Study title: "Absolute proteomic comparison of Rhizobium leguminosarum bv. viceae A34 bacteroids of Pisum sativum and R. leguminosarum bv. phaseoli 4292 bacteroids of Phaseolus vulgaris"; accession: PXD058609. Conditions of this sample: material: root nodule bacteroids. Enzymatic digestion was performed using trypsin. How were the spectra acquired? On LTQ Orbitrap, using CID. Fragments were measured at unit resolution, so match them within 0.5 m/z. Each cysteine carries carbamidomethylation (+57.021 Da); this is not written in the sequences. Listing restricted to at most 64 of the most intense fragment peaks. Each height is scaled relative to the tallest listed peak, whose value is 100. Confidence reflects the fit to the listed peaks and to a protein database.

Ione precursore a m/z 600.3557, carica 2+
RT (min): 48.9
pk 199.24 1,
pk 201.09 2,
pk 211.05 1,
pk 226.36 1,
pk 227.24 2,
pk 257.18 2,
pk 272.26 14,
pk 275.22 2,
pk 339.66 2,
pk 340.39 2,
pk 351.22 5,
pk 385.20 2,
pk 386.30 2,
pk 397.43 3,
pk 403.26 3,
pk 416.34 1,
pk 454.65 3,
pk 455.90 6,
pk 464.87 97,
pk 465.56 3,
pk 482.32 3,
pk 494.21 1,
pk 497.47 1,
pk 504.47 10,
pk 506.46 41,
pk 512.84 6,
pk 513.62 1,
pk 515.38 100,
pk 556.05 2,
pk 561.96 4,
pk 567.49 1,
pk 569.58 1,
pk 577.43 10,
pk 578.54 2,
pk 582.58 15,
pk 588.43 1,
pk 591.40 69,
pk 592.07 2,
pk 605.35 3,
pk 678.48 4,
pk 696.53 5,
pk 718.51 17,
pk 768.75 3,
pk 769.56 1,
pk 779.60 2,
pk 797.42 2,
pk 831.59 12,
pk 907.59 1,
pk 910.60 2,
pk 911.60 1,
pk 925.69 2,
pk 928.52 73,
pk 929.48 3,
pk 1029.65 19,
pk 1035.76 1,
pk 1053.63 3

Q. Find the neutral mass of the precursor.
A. That works out to 1198.697 Da: (m/z − 1.00728) × 2.

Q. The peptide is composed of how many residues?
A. Its length is 11 residues.

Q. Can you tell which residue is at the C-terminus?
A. K = lysine.

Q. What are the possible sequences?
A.
1. AVTPILTTQQK - 99%

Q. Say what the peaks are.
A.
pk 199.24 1 ?,
pk 201.09 2 ?,
pk 211.05 1 ?,
pk 226.36 1 ?,
pk 227.24 2 ?,
pk 257.18 2 ?,
pk 272.26 14 b3,
pk 275.22 2 y2,
pk 339.66 2 ?,
pk 340.39 2 ?,
pk 351.22 5 b4-H2O,
pk 385.20 2 ?,
pk 386.30 2 ?,
pk 397.43 3 ?,
pk 403.26 3 y3,
pk 416.34 1 ?,
pk 454.65 3 ?,
pk 455.90 6 y8-H2O++,
pk 464.87 97 y8++,
pk 465.56 3 ?,
pk 482.32 3 b5,
pk 494.21 1 ?,
pk 497.47 1 ?,
pk 504.47 10 y4,
pk 506.46 41 y9-H2O++,
pk 512.84 6 ?,
pk 513.62 1 ?,
pk 515.38 100 y9++,
pk 556.05 2 ?,
pk 561.96 4 ?,
pk 567.49 1 ?,
pk 569.58 1 ?,
pk 577.43 10 b6-H2O,
pk 578.54 2 b6-H2O isotope,
pk 582.58 15 ?,
pk 588.43 1 ?,
pk 591.40 69 prec-H2O++,
pk 592.07 2 ?,
pk 605.35 3 y5,
pk 678.48 4 b7-H2O,
pk 696.53 5 b7,
pk 718.51 17 y6,
pk 768.75 3 ?,
pk 769.56 1 ?,
pk 779.60 2 ?,
pk 797.42 2 ?,
pk 831.59 12 y7,
pk 907.59 1 ?,
pk 910.60 2 ?,
pk 911.60 1 ?,
pk 925.69 2 b9,
pk 928.52 73 y8,
pk 929.48 3 y8 isotope,
pk 1029.65 19 y9,
pk 1035.76 1 ?,
pk 1053.63 3 b10